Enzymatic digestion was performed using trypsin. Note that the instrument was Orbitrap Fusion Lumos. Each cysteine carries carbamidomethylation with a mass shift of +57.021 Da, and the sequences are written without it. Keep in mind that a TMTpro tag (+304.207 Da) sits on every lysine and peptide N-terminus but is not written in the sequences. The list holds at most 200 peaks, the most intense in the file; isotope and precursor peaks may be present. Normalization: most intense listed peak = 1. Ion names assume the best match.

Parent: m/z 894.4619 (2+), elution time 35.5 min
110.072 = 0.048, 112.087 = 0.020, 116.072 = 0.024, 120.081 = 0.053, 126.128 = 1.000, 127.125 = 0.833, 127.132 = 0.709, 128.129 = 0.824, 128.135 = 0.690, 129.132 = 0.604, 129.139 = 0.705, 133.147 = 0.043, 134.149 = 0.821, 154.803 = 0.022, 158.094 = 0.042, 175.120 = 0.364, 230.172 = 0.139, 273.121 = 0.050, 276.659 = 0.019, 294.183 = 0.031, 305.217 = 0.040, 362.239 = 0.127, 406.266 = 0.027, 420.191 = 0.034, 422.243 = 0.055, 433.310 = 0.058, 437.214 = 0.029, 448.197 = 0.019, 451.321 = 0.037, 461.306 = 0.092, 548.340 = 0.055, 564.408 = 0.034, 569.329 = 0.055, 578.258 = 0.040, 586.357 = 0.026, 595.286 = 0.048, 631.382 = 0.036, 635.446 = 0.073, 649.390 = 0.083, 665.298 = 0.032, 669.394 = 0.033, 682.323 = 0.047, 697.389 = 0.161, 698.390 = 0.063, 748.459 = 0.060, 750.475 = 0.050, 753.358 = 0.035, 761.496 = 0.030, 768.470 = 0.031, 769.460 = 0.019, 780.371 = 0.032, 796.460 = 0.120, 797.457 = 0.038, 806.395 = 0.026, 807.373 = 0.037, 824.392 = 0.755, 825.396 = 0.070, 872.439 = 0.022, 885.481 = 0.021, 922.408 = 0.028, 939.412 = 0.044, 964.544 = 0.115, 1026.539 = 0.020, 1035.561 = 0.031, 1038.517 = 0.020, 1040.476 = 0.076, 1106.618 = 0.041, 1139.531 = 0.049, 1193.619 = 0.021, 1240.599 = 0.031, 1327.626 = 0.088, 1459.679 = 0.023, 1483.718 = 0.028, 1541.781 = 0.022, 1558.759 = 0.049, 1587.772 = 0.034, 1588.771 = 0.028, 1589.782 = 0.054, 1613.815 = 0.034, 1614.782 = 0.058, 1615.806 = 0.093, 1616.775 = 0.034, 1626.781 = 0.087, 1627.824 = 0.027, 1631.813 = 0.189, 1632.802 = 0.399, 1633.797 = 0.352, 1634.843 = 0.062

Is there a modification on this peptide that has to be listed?
The answer is no.

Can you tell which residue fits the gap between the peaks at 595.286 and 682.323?
The spacing comes out at 87.037. That corresponds to serine (S), residue mass 87.032.

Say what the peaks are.
175.120 y1 +R, 437.214 y3 +FD, 595.286 y5 +GT, 682.323 y6 +S, 753.358 y7 +A, 824.392 y8 +A, 939.412 y9 +D, 1040.476 y10 +T, 1139.531 y11 +V, 1240.599 y12 +T, 1327.626 y13 +S, 362.239 b1 +G, 461.306 b2 +V, 548.340 b3 +S, 649.390 b4 +T, 748.459 b5 +V, 964.544 b7 +TD, 1035.561 b8 +A, 1106.618 b9 +A, 1193.619 b10 +S, 1613.815 b14, 158.094 y1-NH3, 273.121 y2-NH3, 420.191 y3-NH3, 578.258 y5-NH3, 665.298 y6-NH3, 806.395 y8-H2O, 807.373 y8-NH3, 922.408 y9-NH3, 631.382 b4-H2O, 433.310 a2, 112.087 imm(R-NH3), 120.081 imm(F), 305.217 cleaved tag, 126.128 tag reporter, 127.125 tag reporter, 127.132 tag reporter, 128.129 tag reporter, 128.135 tag reporter, 129.132 tag reporter, 129.139 tag reporter, 133.147 tag reporter, 134.149 tag reporter, 825.396 y8 isotope

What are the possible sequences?
GVSTVTDAASGTFDR
How sure: secure, 99%
Other possibilities: -

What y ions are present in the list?
y1, y3, y5, y6, y7, y8, y9, y10, y11, y12 and y13.

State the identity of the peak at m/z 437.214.
The ion at m/z 437.214 is y3, corresponding to the last 3 residues (FDR), charge 1+.

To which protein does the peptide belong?
BCAS3 microtubule associated cell migration factor (Bcas3, Q8CCN5), residues 814 to 828.

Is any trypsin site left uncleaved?
Missed sites: 0.